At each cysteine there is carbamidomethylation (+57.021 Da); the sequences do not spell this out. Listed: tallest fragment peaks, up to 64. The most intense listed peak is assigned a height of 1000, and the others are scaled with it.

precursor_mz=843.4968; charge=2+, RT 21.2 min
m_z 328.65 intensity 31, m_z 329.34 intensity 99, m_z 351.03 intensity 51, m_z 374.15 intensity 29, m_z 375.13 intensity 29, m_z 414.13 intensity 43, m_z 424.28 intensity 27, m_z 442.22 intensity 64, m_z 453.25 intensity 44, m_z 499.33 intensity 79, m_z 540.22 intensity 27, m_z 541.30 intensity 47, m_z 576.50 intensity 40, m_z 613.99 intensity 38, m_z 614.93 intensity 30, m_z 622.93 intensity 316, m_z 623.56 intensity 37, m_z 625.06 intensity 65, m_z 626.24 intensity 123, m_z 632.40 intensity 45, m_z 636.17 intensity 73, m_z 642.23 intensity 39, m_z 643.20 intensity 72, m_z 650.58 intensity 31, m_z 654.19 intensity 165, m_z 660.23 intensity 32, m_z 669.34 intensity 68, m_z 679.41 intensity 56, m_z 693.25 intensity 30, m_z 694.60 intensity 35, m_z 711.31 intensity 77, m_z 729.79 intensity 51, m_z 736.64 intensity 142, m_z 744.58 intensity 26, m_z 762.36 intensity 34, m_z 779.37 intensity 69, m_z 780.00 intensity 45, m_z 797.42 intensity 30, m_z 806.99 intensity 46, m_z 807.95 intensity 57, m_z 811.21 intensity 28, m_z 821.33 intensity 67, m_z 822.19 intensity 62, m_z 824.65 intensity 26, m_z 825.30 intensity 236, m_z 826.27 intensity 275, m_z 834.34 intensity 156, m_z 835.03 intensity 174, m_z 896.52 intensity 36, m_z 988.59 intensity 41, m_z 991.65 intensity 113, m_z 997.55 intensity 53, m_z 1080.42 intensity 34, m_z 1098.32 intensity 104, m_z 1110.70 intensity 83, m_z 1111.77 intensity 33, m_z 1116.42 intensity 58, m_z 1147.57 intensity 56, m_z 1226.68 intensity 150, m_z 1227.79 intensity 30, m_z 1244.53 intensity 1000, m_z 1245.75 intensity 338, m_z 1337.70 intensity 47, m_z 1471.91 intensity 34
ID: TINIPGVKTGEKVTTK
Confidence: very high
Modified residues: none
Elemental formula: C74H132N20O24
Monoisotopic mass: 1684.9723 Da
Matched intensity: 42%
From protein: Extracellular protein,gamma-D-glutamate-meso-diaminopimelate muropeptidase (lp_3421, F9UUA0)
Protein positions: 85-100
Organism: Lactiplantibacillus plantarum
Neutral mass: 1684.979 Da
Residues whose order the peaks leave open: T1-I2, P5-V7, K8-T9, G10-E11, K12-V13, T14-K16
Labelled peaks:
m_z 328.65 intensity 31 label unknown, m_z 329.34 intensity 99 label b3, m_z 351.03 intensity 51 label unknown, m_z 374.15 intensity 29 label unknown, m_z 375.13 intensity 29 label unknown, m_z 414.13 intensity 43 label unknown, m_z 424.28 intensity 27 label b4-H2O, m_z 442.22 intensity 64 label b4, m_z 453.25 intensity 44 label unknown, m_z 499.33 intensity 79 label unknown, m_z 540.22 intensity 27 label unknown, m_z 541.30 intensity 47 label unknown, m_z 576.50 intensity 40 label y5, m_z 613.99 intensity 38 label unknown, m_z 614.93 intensity 30 label unknown, m_z 622.93 intensity 316 label y12++, m_z 623.56 intensity 37 label unknown, m_z 625.06 intensity 65 label unknown, m_z 626.24 intensity 123 label unknown, m_z 632.40 intensity 45 label unknown, m_z 636.17 intensity 73 label unknown, m_z 642.23 intensity 39 label unknown, m_z 643.20 intensity 72 label unknown, m_z 650.58 intensity 31 label unknown, m_z 654.19 intensity 165 label unknown, m_z 660.23 intensity 32 label unknown, m_z 669.34 intensity 68 label unknown, m_z 679.41 intensity 56 label unknown, m_z 693.25 intensity 30 label unknown, m_z 694.60 intensity 35 label unknown, m_z 711.31 intensity 77 label unknown, m_z 729.79 intensity 51 label unknown, m_z 736.64 intensity 142 label y14++, m_z 744.58 intensity 26 label y7-H2O, m_z 762.36 intensity 34 label y7, m_z 779.37 intensity 69 label unknown, m_z 780.00 intensity 45 label unknown, m_z 797.42 intensity 30 label unknown, m_z 806.99 intensity 46 label unknown, m_z 807.95 intensity 57 label unknown, m_z 811.21 intensity 28 label unknown, m_z 821.33 intensity 67 label unknown, m_z 822.19 intensity 62 label unknown, m_z 824.65 intensity 26 label unknown, m_z 825.30 intensity 236 label unknown, m_z 826.27 intensity 275 label unknown, m_z 834.34 intensity 156 label parent-H2O++, m_z 835.03 intensity 174 label unknown, m_z 896.52 intensity 36 label unknown, m_z 988.59 intensity 41 label unknown, m_z 991.65 intensity 113 label y9, m_z 997.55 intensity 53 label unknown, m_z 1080.42 intensity 34 label unknown, m_z 1098.32 intensity 104 label unknown, m_z 1110.70 intensity 83 label b11, m_z 1111.77 intensity 33 label b11 isotope, m_z 1116.42 intensity 58 label unknown, m_z 1147.57 intensity 56 label unknown, m_z 1226.68 intensity 150 label y12-H2O, m_z 1227.79 intensity 30 label unknown, m_z 1244.53 intensity 1000 label y12, m_z 1245.75 intensity 338 label unknown, m_z 1337.70 intensity 47 label b13, m_z 1471.91 intensity 34 label y14

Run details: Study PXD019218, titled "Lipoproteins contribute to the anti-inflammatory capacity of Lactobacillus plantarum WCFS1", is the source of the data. The sample was sourced from Lactiplantibacillus plantarum WCFS1. Recorded for this sample: strain: WCFS1; material: culture supernatant proteins; medium: chemically defined medium; extract: TCA precipitation, SDS-PAGE gel slices; genotype: lgt deletion mutant; fraction: gel slice 1. Cleaved with trypsin. Which instrument and fragmentation? LTQ Orbitrap and CID. Fragments were measured at unit resolution, so match them within 0.5 m/z.